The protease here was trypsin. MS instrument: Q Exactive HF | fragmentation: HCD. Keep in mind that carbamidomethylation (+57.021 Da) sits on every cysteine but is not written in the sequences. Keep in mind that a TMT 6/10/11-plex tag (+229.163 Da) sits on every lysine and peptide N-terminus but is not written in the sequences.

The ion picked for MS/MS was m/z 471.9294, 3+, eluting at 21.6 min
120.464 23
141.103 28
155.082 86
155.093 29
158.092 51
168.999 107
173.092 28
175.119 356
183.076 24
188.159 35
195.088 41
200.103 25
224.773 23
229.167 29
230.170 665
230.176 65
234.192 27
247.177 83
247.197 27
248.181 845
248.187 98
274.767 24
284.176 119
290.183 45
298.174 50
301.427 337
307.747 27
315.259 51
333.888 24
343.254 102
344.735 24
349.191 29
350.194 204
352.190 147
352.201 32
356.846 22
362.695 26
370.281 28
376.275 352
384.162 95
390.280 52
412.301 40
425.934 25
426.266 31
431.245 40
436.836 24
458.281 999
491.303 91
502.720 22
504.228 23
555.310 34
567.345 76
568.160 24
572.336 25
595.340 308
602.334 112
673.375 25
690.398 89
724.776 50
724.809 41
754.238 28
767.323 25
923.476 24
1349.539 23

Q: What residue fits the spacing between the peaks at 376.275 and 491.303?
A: Difference 115.028, in line with aspartate (D) (residue mass 115.027).

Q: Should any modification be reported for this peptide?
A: Nope.

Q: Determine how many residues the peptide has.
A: It has 8 residues.

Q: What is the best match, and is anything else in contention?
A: LDHEAQDK
Assignment confidence: 99%

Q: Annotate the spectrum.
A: cleaved tag at 230.170; b3^2+ at 298.174; a1 at 315.259; b1 at 343.254; b4^2+ at 362.695; y1 at 376.275; b2 at 458.281; y2 at 491.303; a3 at 567.345; b3 at 595.340; y3-NH3 at 602.334; y4-NH3 at 673.375; y4 at 690.398; b6 at 923.476